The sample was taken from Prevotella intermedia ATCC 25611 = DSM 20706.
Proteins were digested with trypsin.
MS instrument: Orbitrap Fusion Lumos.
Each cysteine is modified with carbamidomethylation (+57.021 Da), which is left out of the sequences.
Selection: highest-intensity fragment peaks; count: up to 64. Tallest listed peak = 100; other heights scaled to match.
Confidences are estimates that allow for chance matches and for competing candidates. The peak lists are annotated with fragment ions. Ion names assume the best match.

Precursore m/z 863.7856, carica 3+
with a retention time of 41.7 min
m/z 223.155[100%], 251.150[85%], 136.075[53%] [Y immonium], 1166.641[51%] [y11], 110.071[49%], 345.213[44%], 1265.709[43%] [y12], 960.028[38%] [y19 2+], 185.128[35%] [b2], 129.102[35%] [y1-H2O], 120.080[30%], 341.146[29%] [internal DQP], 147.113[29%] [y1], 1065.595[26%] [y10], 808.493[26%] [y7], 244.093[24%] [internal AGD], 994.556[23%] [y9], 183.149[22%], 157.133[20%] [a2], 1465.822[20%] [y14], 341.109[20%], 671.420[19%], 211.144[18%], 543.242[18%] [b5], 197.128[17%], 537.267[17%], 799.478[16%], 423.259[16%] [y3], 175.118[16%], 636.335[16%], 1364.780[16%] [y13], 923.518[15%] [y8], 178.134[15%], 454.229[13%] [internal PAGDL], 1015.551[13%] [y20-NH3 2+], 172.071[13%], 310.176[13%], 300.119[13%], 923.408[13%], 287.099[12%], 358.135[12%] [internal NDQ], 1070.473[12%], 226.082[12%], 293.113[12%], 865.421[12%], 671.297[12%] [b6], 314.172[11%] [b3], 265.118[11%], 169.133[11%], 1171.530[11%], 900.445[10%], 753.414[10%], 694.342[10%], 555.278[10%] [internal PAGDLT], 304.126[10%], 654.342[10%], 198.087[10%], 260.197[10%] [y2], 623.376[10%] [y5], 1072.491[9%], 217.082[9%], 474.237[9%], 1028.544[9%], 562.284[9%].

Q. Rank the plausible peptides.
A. LAENDQPAGDLTVVTAADGKTVYLK
Confidence: 99%

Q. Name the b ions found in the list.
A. b2, b3, b5 and b6.